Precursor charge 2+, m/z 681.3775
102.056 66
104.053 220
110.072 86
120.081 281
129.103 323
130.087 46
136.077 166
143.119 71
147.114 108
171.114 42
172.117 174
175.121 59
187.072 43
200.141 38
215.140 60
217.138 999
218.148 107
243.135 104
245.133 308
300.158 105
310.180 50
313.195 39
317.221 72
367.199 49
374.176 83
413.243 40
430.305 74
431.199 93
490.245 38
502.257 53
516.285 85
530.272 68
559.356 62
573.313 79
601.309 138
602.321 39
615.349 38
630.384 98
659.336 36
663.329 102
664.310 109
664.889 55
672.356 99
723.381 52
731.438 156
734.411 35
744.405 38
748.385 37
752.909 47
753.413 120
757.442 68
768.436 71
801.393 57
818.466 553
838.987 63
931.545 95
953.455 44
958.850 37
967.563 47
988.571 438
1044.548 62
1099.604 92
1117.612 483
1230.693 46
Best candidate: MLEGLSTAELVAK (secure)
Intensity explained: 66%
Backbone bonds with an ion: 12 of 12
Organism: Acididesulfobacillus acetoxydans
Measured neutral mass: 1360.740 Da
Annotation:
102.056 66 immonium E
104.053 220 immonium M
110.072 86 n/a
120.081 281 n/a
129.103 323 y1-H2O
130.087 46 y1-NH3
136.077 166 n/a
143.119 71 internal GL-CO
147.114 108 y1
171.114 42 internal GL
172.117 174 n/a
175.121 59 n/a
187.072 43 internal EG
200.141 38 y2-H2O
215.140 60 internal LE-CO
217.138 999 a2
218.148 107 y2
243.135 104 internal LE
245.133 308 b2
300.158 105 internal LEG
310.180 50 n/a
313.195 39 n/a
317.221 72 y3
367.199 49 n/a
374.176 83 b3
413.243 40 internal LEGL
430.305 74 y4
431.199 93 b4
490.245 38 n/a
502.257 53 n/a
516.285 85 n/a
530.272 68 n/a
559.356 62 y5
573.313 79 n/a
601.309 138 n/a
602.321 39 n/a
615.349 38 n/a
630.384 98 y6
659.336 36 n/a
663.329 102 n/a
664.310 109 n/a
664.889 55 n/a
672.356 99 n/a
723.381 52 n/a
731.438 156 y7
734.411 35 n/a
744.405 38 n/a
748.385 37 n/a
752.909 47 n/a
753.413 120 n/a
757.442 68 n/a
768.436 71 n/a
801.393 57 n/a
818.466 553 y8
838.987 63 n/a
931.545 95 y9
953.455 44 n/a
958.850 37 n/a
967.563 47 n/a
988.571 438 y10
1044.548 62 n/a
1099.604 92 y11-H2O
1117.612 483 y11
1230.693 46 y12

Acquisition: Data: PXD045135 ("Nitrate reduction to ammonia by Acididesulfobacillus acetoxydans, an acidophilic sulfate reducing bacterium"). Derived from Acididesulfobacillus acetoxydans. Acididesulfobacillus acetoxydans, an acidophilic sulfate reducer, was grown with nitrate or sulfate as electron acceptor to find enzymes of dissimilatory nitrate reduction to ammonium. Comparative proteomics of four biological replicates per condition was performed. Conditions of this sample: strain: DSM 29876; material: cells; medium: anoxic basal medium with glycerol and yeast extract; time: mid-exponential phase; treatment: sulfate as electron acceptor (20 mM sulfate). The digest was prepared with trypsin. The peptide ions were fragmented by HCD; the mass spectrometer was Orbitrap Exploris 480.